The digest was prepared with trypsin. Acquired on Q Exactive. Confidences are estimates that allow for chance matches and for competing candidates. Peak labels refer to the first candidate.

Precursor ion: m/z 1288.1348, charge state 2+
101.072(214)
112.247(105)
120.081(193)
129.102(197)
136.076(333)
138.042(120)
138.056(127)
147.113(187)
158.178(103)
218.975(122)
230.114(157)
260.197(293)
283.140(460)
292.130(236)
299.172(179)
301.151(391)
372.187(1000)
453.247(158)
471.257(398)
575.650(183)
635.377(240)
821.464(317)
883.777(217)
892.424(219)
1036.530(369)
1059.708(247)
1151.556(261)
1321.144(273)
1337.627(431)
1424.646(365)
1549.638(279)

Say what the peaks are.
immonium Q	101.072
immonium F	120.081
y1-H2O	129.102
immonium Y	136.076
y1	147.113
internal TQ	230.114
y2	260.197
b3-H2O	283.140
internal YQ	292.130
internal QAV	299.172
b3	301.151
b4	372.187
b5-H2O	453.247
b5	471.257
y5	635.377
y6	821.464
b8-NH3	892.424
y12	1337.627

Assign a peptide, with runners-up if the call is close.
  ATQAVYQFELSGEDGGTWFLDLK (0.90)